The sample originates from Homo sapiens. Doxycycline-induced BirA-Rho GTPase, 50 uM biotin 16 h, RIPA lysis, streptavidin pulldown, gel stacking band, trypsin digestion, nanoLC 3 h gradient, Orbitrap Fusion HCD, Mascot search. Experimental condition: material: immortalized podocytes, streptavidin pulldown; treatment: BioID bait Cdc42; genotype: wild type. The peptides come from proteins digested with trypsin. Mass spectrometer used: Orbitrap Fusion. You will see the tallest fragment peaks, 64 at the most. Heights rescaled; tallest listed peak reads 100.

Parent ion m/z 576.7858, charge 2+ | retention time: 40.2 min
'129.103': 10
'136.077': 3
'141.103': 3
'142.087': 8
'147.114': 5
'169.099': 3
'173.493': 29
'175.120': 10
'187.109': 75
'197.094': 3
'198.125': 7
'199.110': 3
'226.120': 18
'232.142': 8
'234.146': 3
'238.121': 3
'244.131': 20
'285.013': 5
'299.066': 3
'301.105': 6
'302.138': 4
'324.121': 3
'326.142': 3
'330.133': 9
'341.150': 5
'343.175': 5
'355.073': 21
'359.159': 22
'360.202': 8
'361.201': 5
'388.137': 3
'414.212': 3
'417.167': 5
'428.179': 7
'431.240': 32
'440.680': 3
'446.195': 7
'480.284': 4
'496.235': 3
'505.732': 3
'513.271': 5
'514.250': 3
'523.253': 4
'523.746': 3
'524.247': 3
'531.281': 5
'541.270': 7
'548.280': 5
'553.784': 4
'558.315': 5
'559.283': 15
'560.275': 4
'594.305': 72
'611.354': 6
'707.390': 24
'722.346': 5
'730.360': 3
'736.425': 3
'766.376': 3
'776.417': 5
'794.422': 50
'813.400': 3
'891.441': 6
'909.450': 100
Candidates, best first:
- GK[Carboxymethyl]DSLYAQGR (0.75)
- something else (0.25)
Precursor neutral mass: 1151.557 Da
Peak labels: 909.450 is y8; 594.305 is y5; 794.422 is y7; 431.240 is y4; 707.390 is y6; 359.159 is b3; 244.131 is b2; 226.120 is b2-H2O; 559.283 is b5; 175.120 is y1; 232.142 is y2; 360.202 is y3; 541.270 is b5-H2O; 446.195 is b4; 428.179 is b4-H2O; 891.441 is y8-H2O; 531.281 is a5; 343.175 is y3-NH3; 776.417 is y7-H2O; 341.150 is b3-H2O; 722.346 is b6; 548.280 is y9++; 302.138 is int(K[Carboxymethyl]D); 414.212 is y4-NH3; 136.077 is imm(Y)